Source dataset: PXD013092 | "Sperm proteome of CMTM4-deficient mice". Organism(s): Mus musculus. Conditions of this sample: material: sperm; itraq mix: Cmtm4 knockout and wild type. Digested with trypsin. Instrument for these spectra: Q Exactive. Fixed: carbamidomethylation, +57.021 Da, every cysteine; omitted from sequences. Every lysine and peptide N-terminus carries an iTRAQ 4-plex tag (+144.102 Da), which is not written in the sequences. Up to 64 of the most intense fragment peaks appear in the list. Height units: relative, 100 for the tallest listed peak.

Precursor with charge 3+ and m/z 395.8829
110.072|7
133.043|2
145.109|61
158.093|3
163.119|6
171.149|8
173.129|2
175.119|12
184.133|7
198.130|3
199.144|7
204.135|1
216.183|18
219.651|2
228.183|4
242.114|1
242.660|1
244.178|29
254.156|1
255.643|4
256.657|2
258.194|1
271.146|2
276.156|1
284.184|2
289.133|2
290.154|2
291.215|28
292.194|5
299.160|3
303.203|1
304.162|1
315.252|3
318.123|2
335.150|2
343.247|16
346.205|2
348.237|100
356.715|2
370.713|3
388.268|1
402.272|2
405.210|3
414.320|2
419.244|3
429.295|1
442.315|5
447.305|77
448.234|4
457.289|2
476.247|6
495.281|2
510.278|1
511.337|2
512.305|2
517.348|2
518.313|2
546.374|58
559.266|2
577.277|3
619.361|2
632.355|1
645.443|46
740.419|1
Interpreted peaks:
175.119 y1
304.162 y2
405.210 y3
476.247 y4
258.194 b1
198.130 b2++
510.278 b3
255.643 b3++
299.160 b4++
158.093 y1-NH3
290.154 b4-H2O++
110.072 immonium H
145.109 tag ion
Top candidate: LHDSLATER (90%)
Elemental formula: C47[13C]3H84N15[15N]O17
Calculated mass: 1184.6271 Da
Precursor mass error: -0.2 ppm
Intensity explained: 18%
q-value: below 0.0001
Protein: Signal peptidase complex subunit 2 (Spcs2, Q9CYN2)
Neutral mass: 1184.627 Da
Stretches of unproven order: none